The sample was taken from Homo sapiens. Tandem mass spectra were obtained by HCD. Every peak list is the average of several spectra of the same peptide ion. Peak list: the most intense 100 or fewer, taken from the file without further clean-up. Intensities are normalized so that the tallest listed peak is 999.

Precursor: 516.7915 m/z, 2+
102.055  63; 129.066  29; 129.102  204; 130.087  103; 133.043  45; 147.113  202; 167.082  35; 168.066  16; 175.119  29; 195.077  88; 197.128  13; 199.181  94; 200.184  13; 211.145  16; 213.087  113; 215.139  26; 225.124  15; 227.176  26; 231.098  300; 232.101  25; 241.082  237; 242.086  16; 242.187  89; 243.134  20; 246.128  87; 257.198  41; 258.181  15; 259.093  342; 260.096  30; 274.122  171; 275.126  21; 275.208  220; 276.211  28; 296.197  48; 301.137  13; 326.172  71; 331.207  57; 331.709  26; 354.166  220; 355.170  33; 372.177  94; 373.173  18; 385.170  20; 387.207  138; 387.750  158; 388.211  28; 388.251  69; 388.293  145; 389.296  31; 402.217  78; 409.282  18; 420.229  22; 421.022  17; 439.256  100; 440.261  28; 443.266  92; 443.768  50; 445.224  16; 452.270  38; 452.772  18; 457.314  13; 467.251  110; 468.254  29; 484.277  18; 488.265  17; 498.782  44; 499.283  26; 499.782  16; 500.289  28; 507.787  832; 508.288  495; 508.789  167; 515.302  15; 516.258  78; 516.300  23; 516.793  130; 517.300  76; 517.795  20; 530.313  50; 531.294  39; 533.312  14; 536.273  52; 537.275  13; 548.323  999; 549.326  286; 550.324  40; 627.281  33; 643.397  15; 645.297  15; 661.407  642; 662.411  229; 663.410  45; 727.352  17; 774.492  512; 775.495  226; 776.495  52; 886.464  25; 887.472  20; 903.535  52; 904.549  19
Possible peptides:
* EELIC(+57.02)LKK [uncertain, 50%]
* EELLC(+57.02)LKK [uncertain, 50%]
These differ only by I and L, which have the same mass.
Explained peaks for the first candidate:
102.055	a_1
129.102	y_1-H2O
130.087	y_1-NH3
133.043	immonium C(cam)
147.113	y_1
199.181	internal-LI-CO
200.184	internal-LI-CO isotope
215.139	internal-EL-CO
225.124	internal-EL-H2O
227.176	internal-LI
231.098	a_2
232.101	a_2 isotope
241.082	b_2-H2O
242.086	b_2-H2O isotope
242.187	internal-LK
243.134	internal-EL
246.128	internal-IC(+57.02)-CO
257.198	y_2-H2O
258.181	y_2-NH3
259.093	b_2
260.096	b_2 isotope
274.122	internal-IC(+57.02)
275.126	internal-IC(+57.02) isotope
275.208	y_2
276.211	y_2 isotope
331.207	y_5++
331.709	y_5++ isotope
354.166	b_3-H2O
355.170	b_3-H2O isotope
372.177	b_3
373.173	b_3 isotope
387.207	internal-LIC(+57.02)
387.750	y_6++
388.211	internal-LIC(+57.02) isotope
388.251	y_6++ isotope
388.293	y_3
389.296	y_3 isotope
402.217	internal-C(+57.02)LK
443.266	y_7-H2O++
443.768	y_7-H2O++ isotope
452.270	y_7++
452.772	y_7++ isotope
467.251	b_4-H2O
468.254	b_4-H2O isotope
500.289	internal-LIC(+57.02)L
507.787	p-H2O++
508.288	p-H2O++ isotope
508.789	p-H2O++ 2nd isotope
515.302	internal-IC(+57.02)LK
516.793	p++
517.300	p++ isotope
517.795	p++ 2nd isotope
530.313	y_4-H2O
531.294	y_4-NH3
548.323	y_4
549.326	y_4 isotope
550.324	y_4 2nd isotope
627.281	b_5-H2O
645.297	b_5
661.407	y_5
662.411	y_5 isotope
663.410	y_5 2nd isotope
774.492	y_6
775.495	y_6 isotope
776.495	y_6 2nd isotope
886.464	b_7
887.472	b_7 isotope
903.535	y_7
904.549	y_7 isotope